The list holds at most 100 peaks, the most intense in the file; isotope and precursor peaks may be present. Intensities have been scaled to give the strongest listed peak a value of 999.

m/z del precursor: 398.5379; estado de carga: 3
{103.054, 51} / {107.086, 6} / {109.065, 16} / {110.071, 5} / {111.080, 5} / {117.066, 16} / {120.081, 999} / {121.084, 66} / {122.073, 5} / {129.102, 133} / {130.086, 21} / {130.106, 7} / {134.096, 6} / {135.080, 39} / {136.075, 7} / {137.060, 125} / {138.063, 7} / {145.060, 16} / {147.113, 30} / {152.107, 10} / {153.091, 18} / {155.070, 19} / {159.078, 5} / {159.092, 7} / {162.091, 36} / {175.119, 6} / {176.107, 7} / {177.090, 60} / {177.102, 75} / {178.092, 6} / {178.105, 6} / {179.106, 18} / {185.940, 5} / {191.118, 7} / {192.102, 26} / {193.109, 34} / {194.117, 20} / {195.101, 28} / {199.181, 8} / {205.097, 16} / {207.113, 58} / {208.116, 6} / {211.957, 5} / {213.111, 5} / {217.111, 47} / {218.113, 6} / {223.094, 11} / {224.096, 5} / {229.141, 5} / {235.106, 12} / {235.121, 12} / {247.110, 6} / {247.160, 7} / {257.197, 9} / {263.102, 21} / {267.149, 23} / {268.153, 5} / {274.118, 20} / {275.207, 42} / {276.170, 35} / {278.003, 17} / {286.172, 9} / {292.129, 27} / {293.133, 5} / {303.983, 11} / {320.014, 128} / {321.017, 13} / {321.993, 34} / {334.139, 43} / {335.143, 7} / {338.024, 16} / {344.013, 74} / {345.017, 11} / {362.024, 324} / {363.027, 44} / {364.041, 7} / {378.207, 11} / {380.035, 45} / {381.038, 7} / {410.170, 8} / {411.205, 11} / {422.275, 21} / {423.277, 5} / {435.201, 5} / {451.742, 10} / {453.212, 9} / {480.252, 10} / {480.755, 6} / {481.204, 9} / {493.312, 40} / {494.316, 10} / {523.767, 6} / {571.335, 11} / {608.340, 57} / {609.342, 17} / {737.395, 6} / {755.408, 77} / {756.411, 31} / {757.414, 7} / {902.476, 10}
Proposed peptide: FSGFFDAFKK
Reliability: 99%
Monoisotopic mass: 1192.5917 Da
Precursor error: +0.1 ppm
Explained intensity: 57%
Cleavages seen: 9 of 9
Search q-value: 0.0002
Neutral mass: 1192.592 Da
Residues whose order the peaks leave open: none
Fragment ions: 117.066 internal-SG-CO, 120.081 imm. F, 121.084 imm. F isotope, 129.102 y1-H2O, 130.086 y1-NH3, 130.106 y1-H2O isotope, 145.060 internal-SG, 147.113 y1, 177.102 internal-GF-CO, 178.105 internal-GF-CO isotope, 205.097 internal-GF, 207.113 a2, 208.116 a2 isotope, 235.106 b2, 247.160 y4++, 257.197 y2-H2O, 263.102 internal-FD, 274.118 b3-H2O, 275.207 y2, 276.170 internal-FK, 292.129 b3, 293.133 b3 isotope, 334.139 internal-FDA, 335.143 internal-FDA isotope, 378.207 y6++, 410.170 internal-FFD, 422.275 y3, 423.277 y3 isotope, 451.742 y7++, 480.252 y8++, 480.755 y8++ isotope, 481.204 internal-FFDA, 493.312 y4, 494.316 y4 isotope, 523.767 y9++, 608.340 y5, 609.342 y5 isotope, 737.395 y6-H2O, 755.408 y6, 756.411 y6 isotope, 757.414 y6 2nd isotope, 902.476 y7

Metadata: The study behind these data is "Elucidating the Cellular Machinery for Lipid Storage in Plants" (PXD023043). The specimen is from Nicotiana benthamiana. Protease: trypsin. Acquisition instrument: Q Exactive.